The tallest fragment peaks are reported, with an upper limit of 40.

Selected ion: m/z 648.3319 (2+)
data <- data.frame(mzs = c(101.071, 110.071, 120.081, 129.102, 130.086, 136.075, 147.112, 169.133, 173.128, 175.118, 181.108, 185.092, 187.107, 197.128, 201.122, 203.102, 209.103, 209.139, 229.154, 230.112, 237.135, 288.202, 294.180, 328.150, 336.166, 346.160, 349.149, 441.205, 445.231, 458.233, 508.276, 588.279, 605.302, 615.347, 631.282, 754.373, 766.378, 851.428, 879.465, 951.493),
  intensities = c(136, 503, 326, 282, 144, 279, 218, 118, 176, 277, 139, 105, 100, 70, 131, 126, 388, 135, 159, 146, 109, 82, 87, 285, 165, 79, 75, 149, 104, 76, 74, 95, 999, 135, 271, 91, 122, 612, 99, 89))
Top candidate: HAHVPPESFFK
Match confidence: 99%
Mods: none
Precursor mass error: +2.6 ppm
Matched intensity: 42%
Bonds covered: 6 of 10
From protein: IgGFc-binding protein (FCGBP, Q9Y6R7)
Taxon: Homo sapiens
Order not shown by the fragments: H1-A2, P6-F9
Peak identities: immonium H (110.071), immonium F (120.081), y1-H2O (129.102), y1-NH3 (130.086), y1 (147.112), a2 (181.108), b2 (209.103), y2 (294.180), b3-H2O (328.150), b3 (346.160), b4 (445.231), y6 (754.373), y7 (851.428)

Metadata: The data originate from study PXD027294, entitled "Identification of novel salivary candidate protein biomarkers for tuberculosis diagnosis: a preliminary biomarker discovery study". Sample: Homo sapiens. Cleavage enzyme: trypsin. Setup: Q Exactive, HCD.